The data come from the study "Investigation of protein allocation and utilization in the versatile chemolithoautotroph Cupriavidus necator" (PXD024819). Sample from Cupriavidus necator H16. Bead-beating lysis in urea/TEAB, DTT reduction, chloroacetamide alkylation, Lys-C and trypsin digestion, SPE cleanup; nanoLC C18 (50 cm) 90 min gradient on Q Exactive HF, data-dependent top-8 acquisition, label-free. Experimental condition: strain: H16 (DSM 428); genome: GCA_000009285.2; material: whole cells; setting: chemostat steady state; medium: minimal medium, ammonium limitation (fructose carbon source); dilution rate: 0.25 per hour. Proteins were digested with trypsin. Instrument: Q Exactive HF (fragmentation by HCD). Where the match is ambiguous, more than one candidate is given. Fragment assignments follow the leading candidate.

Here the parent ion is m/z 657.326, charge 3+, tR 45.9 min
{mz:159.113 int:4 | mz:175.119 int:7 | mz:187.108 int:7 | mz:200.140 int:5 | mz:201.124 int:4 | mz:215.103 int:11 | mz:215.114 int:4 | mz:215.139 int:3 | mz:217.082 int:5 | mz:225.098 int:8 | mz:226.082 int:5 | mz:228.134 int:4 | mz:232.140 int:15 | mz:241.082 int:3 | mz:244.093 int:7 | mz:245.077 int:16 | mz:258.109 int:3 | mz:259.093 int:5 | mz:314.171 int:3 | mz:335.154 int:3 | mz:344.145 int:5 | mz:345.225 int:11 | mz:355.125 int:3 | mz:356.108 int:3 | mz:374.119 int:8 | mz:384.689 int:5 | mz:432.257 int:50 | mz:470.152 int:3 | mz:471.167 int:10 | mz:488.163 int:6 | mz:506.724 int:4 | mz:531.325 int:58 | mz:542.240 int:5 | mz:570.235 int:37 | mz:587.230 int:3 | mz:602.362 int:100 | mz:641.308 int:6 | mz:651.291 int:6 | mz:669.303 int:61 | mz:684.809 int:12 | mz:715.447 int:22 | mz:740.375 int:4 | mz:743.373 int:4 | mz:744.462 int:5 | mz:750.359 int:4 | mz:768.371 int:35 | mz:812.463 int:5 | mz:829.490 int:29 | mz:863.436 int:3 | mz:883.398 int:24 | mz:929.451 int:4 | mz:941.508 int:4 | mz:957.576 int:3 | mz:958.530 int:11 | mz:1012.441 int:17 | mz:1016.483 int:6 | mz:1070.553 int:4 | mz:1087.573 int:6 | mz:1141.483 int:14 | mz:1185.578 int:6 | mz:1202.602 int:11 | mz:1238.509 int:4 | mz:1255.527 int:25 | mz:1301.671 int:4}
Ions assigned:
175.119 y1+ +R
232.140 y2+ +G
345.225 y3+ +I
432.257 y4+ +S
531.325 y5+ +V
602.362 y6+ +A
715.447 y7+ +L
829.490 y8+ +N
958.530 y9+ +E
1087.573 y10+ +E
1202.602 y11+ +D
1301.671 y12+ +V
225.098 b2+ +HS
471.167 b4+ +MD
570.235 b5+ +V
669.303 b6+ +V
335.154 b6++
768.371 b7+ +V
384.689 b7++
883.398 b8+ +D
1012.441 b9+ +E
506.724 b9++
1141.483 b10+ +E
1255.527 b11+ +N
684.809 b12++ +L
215.114 y2-NH3+
812.463 y8-NH3+
941.508 y9-NH3+
1070.553 y10-NH3+
1185.578 y11-NH3+
651.291 b6-H2O+
750.359 b7-H2O+
1238.509 b11-NH3+
542.240 a5+
641.308 a6+
740.375 a7+
159.113 int(VS-CO)
187.108 int(VS)
200.140 int(NL-CO)
201.124 int(SI)
215.103 int(DV)
217.082 int(DE-CO)
226.082 int(EN-H2O)
228.134 int(NL)
241.082 int(EE-H2O)
244.093 int(EN)
245.077 int(DE)
259.093 int(EE)
314.171 int(DVV)
344.145 int(VDE)
356.108 int(DEE-H2O)
374.119 int(DEE)
488.163 int(DEEN)
Rank 1: HSMDVVVDEENLAVSIGR
Conf.: firm
Elemental formula: C82H136N24O30S; Matched intensity: 95%; Bonds covered: 15 of 17; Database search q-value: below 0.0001; Species: Cupriavidus necator; Order taken from the database: H1-S2, M3-D4